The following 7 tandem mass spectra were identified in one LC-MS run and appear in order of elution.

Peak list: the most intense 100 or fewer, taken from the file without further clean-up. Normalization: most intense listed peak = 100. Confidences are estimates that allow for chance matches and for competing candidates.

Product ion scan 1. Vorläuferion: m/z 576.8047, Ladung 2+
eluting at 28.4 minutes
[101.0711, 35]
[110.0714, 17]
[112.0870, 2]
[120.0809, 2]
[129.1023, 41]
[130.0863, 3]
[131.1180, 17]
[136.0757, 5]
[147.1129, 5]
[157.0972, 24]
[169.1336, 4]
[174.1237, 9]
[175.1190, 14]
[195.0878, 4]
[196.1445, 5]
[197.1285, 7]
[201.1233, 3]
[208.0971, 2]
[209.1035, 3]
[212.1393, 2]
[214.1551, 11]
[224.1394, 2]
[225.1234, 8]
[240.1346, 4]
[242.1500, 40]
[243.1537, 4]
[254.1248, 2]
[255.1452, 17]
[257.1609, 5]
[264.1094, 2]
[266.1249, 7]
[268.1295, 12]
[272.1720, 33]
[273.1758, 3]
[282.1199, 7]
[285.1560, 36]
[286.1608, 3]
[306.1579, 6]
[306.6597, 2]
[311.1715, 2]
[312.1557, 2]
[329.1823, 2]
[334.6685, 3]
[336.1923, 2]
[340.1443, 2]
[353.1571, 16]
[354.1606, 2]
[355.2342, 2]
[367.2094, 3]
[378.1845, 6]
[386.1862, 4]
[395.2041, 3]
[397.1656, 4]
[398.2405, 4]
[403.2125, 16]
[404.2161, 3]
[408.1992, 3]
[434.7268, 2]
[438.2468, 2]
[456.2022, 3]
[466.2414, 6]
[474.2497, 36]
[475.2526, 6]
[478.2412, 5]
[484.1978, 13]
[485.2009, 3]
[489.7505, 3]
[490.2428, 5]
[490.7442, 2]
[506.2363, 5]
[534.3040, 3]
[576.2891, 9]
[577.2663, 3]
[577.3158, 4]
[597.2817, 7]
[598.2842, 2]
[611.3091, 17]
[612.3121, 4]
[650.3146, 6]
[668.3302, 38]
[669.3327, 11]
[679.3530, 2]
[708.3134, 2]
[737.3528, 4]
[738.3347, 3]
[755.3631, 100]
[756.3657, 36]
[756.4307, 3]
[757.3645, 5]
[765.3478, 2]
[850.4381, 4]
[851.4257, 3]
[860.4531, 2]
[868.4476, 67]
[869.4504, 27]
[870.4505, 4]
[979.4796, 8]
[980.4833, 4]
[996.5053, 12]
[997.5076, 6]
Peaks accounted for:
- 175.1190: y1
- 272.1720: y2
- 403.2125: y3
- 474.2497: y4
- 611.3091: y5
- 306.1579: y5²⁺
- 668.3302: y6
- 334.6685: y6²⁺
- 755.3631: y7
- 378.1845: y7²⁺
- 868.4476: y8
- 434.7268: y8²⁺
- 996.5053: y9
- 157.0972: b1
- 285.1560: b2
- 398.2405: b3
- 679.3530: b6
- 489.7505: b9²⁺
- 255.1452: y2-NH3
- 386.1862: y3-NH3
- 737.3528: y7-H2O
- 738.3347: y7-NH3
- 850.4381: y8-H2O
- 851.4257: y8-NH3
- 979.4796: y9-NH3
- 490.2428: y9-NH3²⁺
- 268.1295: b2-NH3
- 129.1023: a1
- 257.1609: a2
- 195.0878: GH internal
- 201.1233: LS internal
- 209.1035: HA internal
- 214.1551: QL-CO internal
- 242.1500: QL internal
- 264.1094: SGH-H2O internal
- 266.1249: GHA internal
- 282.1199: SGH internal
- 311.1715: QLS-H2O internal
- 329.1823: QLS internal
- 340.1443: HAM internal
- 353.1571: SGHA internal
- 395.2041: LSGH internal
- 397.1656: GHAM internal
- 101.0711: imm(Q)
- 110.0714: imm(H)
- 112.0870: imm(R-NH3)
- 243.1537: QL internal 13C
- 273.1758: y2 13C
- 286.1608: b2 13C
- 306.6597: y5²⁺ 13C
- 354.1606: SGHA internal 13C
- 404.2161: y3 13C
- 475.2526: y4 13C
- 490.7442: y9-NH3²⁺ 13C
- 612.3121: y5 13C
- 669.3327: y6 13C
- 756.3657: y7 13C
- 757.3645: y7 13C2
- 869.4504: y8 13C
- 870.4505: y8 13C2
- 980.4833: y9-NH3 13C
- 997.5076: y9 13C
Assignment: [Carbamyl]-LQLSGHAMPR
Estimated probability: 99%
Error: +6.8 ppm

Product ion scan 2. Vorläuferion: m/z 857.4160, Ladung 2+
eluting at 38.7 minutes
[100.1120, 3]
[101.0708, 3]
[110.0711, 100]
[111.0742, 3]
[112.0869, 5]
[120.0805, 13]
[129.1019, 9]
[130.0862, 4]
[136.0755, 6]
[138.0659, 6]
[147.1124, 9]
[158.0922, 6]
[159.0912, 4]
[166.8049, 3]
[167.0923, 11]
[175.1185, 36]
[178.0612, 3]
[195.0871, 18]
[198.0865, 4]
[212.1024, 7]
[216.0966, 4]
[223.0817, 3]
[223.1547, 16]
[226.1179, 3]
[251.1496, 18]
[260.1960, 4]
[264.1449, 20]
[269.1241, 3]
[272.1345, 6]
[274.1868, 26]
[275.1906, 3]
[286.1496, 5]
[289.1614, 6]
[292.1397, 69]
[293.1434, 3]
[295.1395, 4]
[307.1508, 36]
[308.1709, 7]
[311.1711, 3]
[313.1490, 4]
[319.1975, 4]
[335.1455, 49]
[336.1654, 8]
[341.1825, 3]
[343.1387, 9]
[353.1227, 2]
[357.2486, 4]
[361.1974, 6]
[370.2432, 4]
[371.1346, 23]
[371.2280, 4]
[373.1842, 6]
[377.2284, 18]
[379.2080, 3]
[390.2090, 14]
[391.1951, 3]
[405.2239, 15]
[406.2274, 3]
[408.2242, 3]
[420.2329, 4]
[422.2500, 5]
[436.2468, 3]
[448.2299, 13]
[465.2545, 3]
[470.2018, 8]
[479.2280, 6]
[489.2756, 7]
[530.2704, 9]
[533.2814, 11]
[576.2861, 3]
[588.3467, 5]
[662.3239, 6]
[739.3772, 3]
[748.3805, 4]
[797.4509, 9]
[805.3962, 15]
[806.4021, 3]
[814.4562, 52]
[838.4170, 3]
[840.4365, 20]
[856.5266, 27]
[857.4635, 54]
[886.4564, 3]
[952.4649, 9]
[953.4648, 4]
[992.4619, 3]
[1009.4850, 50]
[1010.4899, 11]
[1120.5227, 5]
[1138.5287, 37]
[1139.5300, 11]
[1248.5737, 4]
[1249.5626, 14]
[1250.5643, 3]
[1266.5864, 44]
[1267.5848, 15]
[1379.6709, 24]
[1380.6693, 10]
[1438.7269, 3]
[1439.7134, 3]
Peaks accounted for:
- 175.1185: y1
- 289.1614: y2
- 390.2090: y3
- 489.2756: y4
- 588.3467: y5
- 748.3805: y6
- 805.3962: y7
- 952.4649: y8
- 1009.4850: y9
- 1138.5287: y10
- 1266.5864: y11
- 1379.6709: y12
- 198.0865: b2
- 335.1455: b3
- 448.2299: b4
- 576.2861: b5
- 158.0922: y1-NH3
- 272.1345: y2-NH3
- 373.1842: y3-NH3
- 992.4619: y9-NH3
- 1120.5227: y10-H2O
- 1248.5737: y11-H2O
- 1249.5626: y11-NH3
- 307.1508: a3
- 420.2329: a4
- 167.0923: GH-CO internal
- 195.0871: GH internal
- 216.0966: TN internal
- 223.1547: HL-CO internal
- 251.1496: HL internal
- 308.1709: GHL internal
- 379.2080: HLQ internal
- 101.0708: imm(Q)
- 110.0711: imm(H)
- 112.0869: imm(R-NH3)
- 120.0805: imm(F)
- 111.0742: imm(H) 13C
- 806.4021: y7 13C
- 953.4648: y8 13C
- 1010.4899: y9 13C
- 1139.5300: y10 13C
- 1250.5643: y11-NH3 13C
- 1267.5848: y11 13C
- 1380.6693: y12 13C
Assignment: [Carbamyl]-PGHLQEGFGC[Carbamidomethyl]VVTNR
Estimated probability: 99%
Error: +7.1 ppm

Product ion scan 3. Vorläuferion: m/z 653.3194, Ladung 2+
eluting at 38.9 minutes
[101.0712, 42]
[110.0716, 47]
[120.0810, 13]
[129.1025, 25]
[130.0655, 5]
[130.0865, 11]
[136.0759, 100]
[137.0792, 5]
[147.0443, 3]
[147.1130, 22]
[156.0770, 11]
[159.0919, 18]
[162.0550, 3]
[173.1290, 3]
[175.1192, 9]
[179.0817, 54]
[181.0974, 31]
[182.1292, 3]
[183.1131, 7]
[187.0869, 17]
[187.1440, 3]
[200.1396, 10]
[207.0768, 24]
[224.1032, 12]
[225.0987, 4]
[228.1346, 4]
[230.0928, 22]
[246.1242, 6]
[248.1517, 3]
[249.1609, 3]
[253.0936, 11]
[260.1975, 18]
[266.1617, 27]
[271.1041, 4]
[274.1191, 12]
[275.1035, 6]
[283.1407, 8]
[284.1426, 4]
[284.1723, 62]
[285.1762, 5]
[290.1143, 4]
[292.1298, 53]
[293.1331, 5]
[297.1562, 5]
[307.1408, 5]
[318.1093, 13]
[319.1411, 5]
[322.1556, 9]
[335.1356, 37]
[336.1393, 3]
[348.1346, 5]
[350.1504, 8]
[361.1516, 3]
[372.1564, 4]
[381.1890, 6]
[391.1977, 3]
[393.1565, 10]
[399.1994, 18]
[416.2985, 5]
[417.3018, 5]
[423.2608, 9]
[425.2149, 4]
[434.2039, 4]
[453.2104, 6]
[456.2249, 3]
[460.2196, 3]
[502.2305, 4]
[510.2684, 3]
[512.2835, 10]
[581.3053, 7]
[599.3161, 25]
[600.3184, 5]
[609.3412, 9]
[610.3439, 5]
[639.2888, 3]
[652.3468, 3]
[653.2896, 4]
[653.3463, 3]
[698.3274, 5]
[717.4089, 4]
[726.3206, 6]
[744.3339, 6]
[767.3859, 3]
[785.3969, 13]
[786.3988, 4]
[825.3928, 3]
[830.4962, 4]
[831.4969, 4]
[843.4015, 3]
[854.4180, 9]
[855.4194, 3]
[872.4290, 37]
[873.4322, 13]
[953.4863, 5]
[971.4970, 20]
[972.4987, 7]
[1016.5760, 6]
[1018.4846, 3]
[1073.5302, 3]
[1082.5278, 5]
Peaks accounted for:
- 147.1130: y1
- 284.1723: y2
- 399.1994: y3
- 512.2835: y4
- 599.3161: y5
- 785.3969: y6
- 872.4290: y7
- 971.4970: y8
- 207.0768: b1
- 335.1356: b2
- 434.2039: b3
- 129.1025: y1-H2O
- 130.0865: y1-NH3
- 266.1617: y2-H2O
- 381.1890: y3-H2O
- 581.3053: y5-H2O
- 767.3859: y6-H2O
- 854.4180: y7-H2O
- 953.4863: y8-H2O
- 1082.5278: y9-NH3
- 318.1093: b2-NH3
- 179.0817: a1
- 307.1408: a2
- 200.1396: QV-CO internal
- 225.0987: DH-CO internal
- 228.1346: QV internal
- 246.1242: SW-CO internal
- 253.0936: DH internal
- 274.1191: SW internal
- 361.1516: SWS internal
- 453.2104: SLDH internal
- 460.2196: VSWS internal
- 502.2305: WSLD internal
- 101.0712: imm(Q)
- 110.0716: imm(H)
- 136.0759: imm(Y)
- 159.0919: imm(W)
- 137.0792: imm(Y) 13C
- 285.1762: y2 13C
- 336.1393: b2 13C
- 600.3184: y5 13C
- 786.3988: y6 13C
- 855.4194: y7-H2O 13C
- 873.4322: y7 13C
- 972.4987: y8 13C
Assignment: [Carbamyl]-YQVSWSLDHK
Estimated probability: 99%
Error: +7.1 ppm

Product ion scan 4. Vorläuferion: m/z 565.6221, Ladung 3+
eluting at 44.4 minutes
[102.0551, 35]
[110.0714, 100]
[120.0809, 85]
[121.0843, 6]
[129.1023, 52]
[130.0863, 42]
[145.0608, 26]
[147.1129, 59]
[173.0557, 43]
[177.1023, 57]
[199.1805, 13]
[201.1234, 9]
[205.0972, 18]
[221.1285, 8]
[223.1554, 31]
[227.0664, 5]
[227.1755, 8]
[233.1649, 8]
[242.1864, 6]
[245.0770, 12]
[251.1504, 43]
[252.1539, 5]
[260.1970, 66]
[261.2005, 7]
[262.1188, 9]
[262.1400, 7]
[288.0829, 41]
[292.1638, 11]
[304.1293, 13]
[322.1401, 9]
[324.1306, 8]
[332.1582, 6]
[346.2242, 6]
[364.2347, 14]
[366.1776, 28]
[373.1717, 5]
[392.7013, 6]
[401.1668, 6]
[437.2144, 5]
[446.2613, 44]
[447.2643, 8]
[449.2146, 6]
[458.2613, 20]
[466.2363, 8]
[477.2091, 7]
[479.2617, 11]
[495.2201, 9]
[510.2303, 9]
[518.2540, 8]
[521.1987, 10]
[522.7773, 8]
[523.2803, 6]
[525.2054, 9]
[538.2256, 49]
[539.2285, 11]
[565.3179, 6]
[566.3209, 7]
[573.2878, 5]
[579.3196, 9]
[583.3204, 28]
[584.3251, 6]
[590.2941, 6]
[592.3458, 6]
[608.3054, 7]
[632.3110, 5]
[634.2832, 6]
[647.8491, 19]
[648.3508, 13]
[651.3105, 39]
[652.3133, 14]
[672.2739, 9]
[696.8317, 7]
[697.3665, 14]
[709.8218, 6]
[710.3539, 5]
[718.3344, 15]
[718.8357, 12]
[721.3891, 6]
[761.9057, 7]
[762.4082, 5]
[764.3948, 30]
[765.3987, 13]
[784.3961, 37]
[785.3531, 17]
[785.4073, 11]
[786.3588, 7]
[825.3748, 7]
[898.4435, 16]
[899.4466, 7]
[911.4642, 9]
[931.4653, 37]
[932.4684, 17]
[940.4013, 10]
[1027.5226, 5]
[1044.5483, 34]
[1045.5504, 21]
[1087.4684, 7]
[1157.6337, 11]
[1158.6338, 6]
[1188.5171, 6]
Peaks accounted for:
- 147.1129: y1
- 260.1970: y2
- 446.2613: y4
- 583.3204: y5
- 292.1638: y5²⁺
- 697.3665: y6
- 784.3961: y7
- 392.7013: y7²⁺
- 931.4653: y8
- 466.2363: y8²⁺
- 1044.5483: y9
- 522.7773: y9²⁺
- 1157.6337: y10
- 579.3196: y10²⁺
- 647.8491: y11²⁺
- 761.9057: y13²⁺
- 173.0557: b1
- 288.0829: b2
- 401.1668: b3
- 538.2256: b4
- 651.3105: b5
- 764.3948: b6
- 911.4642: b7
- 718.3344: b12²⁺
- 129.1023: y1-H2O
- 130.0863: y1-NH3
- 242.1864: y2-H2O
- 1027.5226: y9-NH3
- 709.8218: b12-NH3²⁺
- 145.0608: a1
- 373.1717: a3
- 510.2303: a4
- 199.1805: IL-CO internal
- 223.1554: LH-CO internal
- 227.1755: IL internal
- 251.1504: LH internal
- 324.1306: HGE internal
- 364.2347: LHI internal
- 366.1776: DLH internal
- 437.2144: HGEI internal
- 479.2617: DLHI internal
- 102.0551: imm(E)
- 110.0714: imm(H)
- 120.0809: imm(F)
- 121.0843: imm(F) 13C
- 252.1539: LH internal 13C
- 261.2005: y2 13C
- 447.2643: y4 13C
- 523.2803: y9²⁺ 13C
- 539.2285: b4 13C
- 584.3251: y5 13C
- 648.3508: y11²⁺ 13C
- 652.3133: b5 13C
- 718.8357: b12²⁺ 13C
- 762.4082: y13²⁺ 13C
- 765.3987: b6 13C
- 932.4684: y8 13C
- 1045.5504: y9 13C
- 1158.6338: y10 13C
Assignment: [Carbamyl]-EDLHILFSNHGEIK
Estimated probability: 99%
Error: +1.2 ppm

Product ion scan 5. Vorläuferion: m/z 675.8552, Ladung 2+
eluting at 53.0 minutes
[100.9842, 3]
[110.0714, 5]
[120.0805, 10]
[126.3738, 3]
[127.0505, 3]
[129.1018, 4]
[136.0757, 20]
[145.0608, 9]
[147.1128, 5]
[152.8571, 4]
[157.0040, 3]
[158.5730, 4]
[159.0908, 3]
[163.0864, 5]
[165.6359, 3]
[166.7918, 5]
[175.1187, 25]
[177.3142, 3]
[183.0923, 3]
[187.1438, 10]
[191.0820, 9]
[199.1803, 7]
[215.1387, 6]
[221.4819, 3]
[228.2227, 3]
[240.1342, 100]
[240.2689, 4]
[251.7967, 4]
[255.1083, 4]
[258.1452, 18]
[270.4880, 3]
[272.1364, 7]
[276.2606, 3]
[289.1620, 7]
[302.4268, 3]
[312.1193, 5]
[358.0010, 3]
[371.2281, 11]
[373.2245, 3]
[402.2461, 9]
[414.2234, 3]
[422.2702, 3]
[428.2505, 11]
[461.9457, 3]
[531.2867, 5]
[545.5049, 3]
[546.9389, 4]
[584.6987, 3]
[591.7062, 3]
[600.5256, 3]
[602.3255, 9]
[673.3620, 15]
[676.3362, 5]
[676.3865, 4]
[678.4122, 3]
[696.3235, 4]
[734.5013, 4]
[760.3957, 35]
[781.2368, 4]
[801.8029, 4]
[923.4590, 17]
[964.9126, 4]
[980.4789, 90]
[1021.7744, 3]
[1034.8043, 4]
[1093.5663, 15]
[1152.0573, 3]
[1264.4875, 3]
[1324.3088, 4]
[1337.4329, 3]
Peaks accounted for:
- 175.1187: y1
- 289.1620: y2
- 402.2461: y3
- 531.2867: y4
- 602.3255: y5
- 673.3620: y6
- 760.3957: y7
- 923.4590: y8
- 980.4789: y9
- 1093.5663: y10
- 145.0608: b1
- 258.1452: b2
- 371.2281: b3
- 428.2505: b4
- 272.1364: y2-NH3
- 240.1342: b2-H2O
- 136.0757: imm(Y)
Assignment: [Carbamyl]-TLIGYSAAELNR
Estimated probability: 99%
Error: +1.4 ppm

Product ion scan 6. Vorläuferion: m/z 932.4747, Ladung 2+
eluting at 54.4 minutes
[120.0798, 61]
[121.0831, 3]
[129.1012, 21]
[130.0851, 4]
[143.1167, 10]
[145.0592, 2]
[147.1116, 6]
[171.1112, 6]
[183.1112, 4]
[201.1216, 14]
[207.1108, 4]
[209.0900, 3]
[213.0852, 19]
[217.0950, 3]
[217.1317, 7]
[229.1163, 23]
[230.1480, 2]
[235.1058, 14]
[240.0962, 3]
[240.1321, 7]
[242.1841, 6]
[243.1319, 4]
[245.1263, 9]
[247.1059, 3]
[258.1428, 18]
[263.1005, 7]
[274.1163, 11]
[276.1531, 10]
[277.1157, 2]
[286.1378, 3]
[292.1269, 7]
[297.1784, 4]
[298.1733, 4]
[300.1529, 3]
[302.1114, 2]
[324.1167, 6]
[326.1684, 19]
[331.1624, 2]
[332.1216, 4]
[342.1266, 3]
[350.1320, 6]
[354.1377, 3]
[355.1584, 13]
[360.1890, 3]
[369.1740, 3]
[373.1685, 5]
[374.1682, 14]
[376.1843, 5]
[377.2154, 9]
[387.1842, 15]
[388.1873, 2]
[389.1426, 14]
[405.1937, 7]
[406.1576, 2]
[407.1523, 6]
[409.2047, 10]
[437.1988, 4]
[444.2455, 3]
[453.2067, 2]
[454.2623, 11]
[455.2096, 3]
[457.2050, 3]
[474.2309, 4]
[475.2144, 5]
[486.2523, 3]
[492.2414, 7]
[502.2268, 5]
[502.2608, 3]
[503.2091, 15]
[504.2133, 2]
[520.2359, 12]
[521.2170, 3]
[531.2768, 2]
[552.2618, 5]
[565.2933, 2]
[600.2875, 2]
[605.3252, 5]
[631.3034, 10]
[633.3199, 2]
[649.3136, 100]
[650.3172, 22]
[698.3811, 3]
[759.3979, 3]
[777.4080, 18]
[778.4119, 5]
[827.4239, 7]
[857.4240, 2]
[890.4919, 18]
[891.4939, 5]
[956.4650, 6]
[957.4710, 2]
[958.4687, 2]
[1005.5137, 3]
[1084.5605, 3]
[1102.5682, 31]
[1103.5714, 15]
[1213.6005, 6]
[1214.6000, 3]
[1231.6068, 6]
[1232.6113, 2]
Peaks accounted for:
- 147.1116: y1
- 276.1531: y2
- 405.1937: y3
- 552.2618: y4
- 649.3136: y5
- 777.4080: y6
- 890.4919: y7
- 1005.5137: y8
- 1102.5682: y9
- 1231.6068: y10
- 229.1163: b2
- 376.1843: b3
- 520.2359: b5
- 633.3199: b6
- 129.1012: y1-H2O
- 130.0851: y1-NH3
- 258.1428: y2-H2O
- 387.1842: y3-H2O
- 631.3034: y5-H2O
- 759.3979: y6-H2O
- 1084.5605: y9-H2O
- 1213.6005: y10-H2O
- 502.2268: b5-H2O
- 201.1216: a2
- 492.2414: a5
- 605.3252: a6
- 143.1167: GI-CO internal
- 145.0592: SG internal
- 171.1112: GI internal
- 207.1108: FS-CO internal
- 213.0852: PD internal
- 217.0950: FS-H2O internal
- 217.1317: PF-CO internal
- 235.1058: FS internal
- 242.1841: IK internal
- 243.1319: IE internal
- 245.1263: PF internal
- 263.1005: DF internal
- 274.1163: FSG-H2O internal
- 277.1157: FE internal
- 292.1269: FSG internal
- 300.1529: GIE internal
- 324.1167: EPD-H2O internal
- 326.1684: PDI internal
- 332.1216: DFS-H2O internal
- 342.1266: EPD internal
- 350.1320: DFS internal
- 374.1682: PFE internal
- 406.1576: FEE internal
- 407.1523: DFSG internal
- 454.2623: PDIK internal
- 455.2096: IEPD internal
- 502.2608: KPFE internal
- 503.2091: PFEE internal
- 698.3811: PDIKPF internal
- 120.0798: imm(F)
- 121.0831: imm(F) 13C
- 388.1873: y3-H2O 13C
- 504.2133: PFEE internal 13C
- 650.3172: y5 13C
- 778.4119: y6 13C
- 891.4939: y7 13C
- 1103.5714: y9 13C
- 1214.6000: y10-H2O 13C
- 1232.6113: y10 13C
Assignment: LDFSGIEPDIKPFEEK
Estimated probability: 99%
Error: +2.5 ppm

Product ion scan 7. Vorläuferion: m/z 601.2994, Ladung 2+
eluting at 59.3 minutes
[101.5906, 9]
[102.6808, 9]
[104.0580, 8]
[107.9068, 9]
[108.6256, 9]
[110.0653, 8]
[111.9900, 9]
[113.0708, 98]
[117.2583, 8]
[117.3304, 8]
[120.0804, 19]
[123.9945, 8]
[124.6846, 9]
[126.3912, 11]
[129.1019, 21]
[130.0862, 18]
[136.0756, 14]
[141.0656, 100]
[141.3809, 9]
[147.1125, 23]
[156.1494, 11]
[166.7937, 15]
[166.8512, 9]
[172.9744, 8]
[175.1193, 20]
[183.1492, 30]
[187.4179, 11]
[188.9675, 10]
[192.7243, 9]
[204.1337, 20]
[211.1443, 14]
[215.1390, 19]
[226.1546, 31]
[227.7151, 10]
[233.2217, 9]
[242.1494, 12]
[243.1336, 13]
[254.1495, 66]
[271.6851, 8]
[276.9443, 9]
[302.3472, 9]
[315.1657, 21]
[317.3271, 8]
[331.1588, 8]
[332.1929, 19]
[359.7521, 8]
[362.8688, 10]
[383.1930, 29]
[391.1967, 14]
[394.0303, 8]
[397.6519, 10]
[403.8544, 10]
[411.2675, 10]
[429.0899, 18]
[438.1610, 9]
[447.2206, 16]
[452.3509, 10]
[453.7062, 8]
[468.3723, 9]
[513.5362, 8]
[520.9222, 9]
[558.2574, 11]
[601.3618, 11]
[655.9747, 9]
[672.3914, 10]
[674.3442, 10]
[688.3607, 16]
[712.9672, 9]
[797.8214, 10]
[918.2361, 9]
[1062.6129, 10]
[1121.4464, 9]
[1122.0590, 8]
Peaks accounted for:
- 147.1125: y1
- 204.1337: y2
- 332.1929: y3
- 447.2206: y4
- 688.3607: y6
- 141.0656: b1
- 254.1495: b2
- 383.1930: b3
- 129.1019: y1-H2O
- 130.0862: y1-NH3
- 315.1657: y3-NH3
- 113.0708: a1
- 226.1546: a2
- 215.1390: LE-CO internal
- 242.1494: LQ internal
- 243.1336: LE internal
Assignment: [Carbamyl]-PLEMLQDQGK
Estimated probability: 99%
Error: +2.8 ppm

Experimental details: Sample organism: Homo sapiens. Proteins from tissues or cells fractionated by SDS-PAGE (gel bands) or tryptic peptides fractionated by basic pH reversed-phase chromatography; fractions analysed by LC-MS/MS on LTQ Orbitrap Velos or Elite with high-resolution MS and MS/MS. Protease: trypsin. The data were collected using HCD fragmentation.